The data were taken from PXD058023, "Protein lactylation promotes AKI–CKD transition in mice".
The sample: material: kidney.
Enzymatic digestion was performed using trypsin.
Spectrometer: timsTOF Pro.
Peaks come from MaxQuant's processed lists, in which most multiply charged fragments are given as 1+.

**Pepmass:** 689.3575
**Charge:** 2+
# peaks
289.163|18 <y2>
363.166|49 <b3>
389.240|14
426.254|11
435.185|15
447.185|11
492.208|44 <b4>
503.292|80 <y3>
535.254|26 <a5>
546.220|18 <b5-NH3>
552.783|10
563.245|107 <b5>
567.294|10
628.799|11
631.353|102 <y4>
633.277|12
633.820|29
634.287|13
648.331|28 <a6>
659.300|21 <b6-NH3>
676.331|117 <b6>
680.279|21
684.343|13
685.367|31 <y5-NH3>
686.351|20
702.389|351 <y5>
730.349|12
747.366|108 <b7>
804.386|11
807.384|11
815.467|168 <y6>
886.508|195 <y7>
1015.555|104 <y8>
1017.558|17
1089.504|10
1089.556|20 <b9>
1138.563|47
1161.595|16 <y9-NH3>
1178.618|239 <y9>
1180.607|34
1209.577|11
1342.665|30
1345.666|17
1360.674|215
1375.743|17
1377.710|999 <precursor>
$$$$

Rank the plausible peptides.
AQYEALAQK[+86.0368]NR (strong)

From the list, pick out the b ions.
b3, b4, b5, b6, b7 and b9.